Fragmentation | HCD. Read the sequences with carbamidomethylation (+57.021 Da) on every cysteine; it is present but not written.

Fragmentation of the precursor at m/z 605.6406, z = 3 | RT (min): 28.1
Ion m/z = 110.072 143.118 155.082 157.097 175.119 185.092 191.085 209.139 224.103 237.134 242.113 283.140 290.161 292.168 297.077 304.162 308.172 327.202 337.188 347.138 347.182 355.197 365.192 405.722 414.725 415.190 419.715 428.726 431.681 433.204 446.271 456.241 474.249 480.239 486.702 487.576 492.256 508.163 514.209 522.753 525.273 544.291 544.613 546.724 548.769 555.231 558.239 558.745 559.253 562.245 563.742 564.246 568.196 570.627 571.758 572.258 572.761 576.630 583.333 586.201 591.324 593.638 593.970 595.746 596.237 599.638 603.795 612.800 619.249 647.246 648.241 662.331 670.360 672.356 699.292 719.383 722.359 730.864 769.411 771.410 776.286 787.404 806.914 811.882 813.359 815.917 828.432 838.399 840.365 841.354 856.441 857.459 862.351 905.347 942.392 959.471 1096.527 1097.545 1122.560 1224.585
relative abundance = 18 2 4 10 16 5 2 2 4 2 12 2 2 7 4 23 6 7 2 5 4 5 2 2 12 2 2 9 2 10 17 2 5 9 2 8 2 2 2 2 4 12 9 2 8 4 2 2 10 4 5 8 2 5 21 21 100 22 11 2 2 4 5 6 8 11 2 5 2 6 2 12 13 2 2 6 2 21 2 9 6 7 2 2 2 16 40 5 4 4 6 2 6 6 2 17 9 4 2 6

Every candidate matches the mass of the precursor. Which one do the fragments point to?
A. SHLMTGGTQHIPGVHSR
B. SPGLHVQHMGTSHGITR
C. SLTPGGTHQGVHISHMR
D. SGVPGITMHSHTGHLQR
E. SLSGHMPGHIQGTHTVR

B
For the b and y ions, the match counts are 1 for A, 26 for B, 2 for C, 1 for D and 2 for E.

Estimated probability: 0.99
Fragment matches: 828.432 y8 | 576.630 y16^3+ | 730.864 y13^2+ | 110.072 Imm-H | 959.471 y9 | 446.271 y4 | 815.917 y15^2+ | 175.119 y1 | 670.360 y6 | 242.113 b3 | 662.331 y12^2+ | 599.638 precursor-H2O^3+ | 583.333 y5 | 157.097 a2 | 480.239 y9^2+ | 428.726 b8^2+ | 1096.527 y10 | 771.410 y7 | 548.769 y10^2+ | 292.168 y5^2+ | 327.202 a4 | 787.404 y14^2+ | 719.383 b7 | 856.441 b8 | 1224.585 y11 | 308.172 GLH internal | 185.092 b2 | 474.249 b5-H2O | 612.800 y11^2+ | 355.197 b4 | 155.082 PG internal | 525.273 y14^3+ | 224.103 b3-H2O | 237.134 HV internal | 209.139 HV-CO internal | 365.192 HVQ internal | 492.256 b5 | 419.715 b8-H2O^2+ | 603.795 y11-H2O^2+ | 522.753 b10^2+ | 337.188 b4-H2O | 806.914 y15-H2O^2+ | 591.324 b6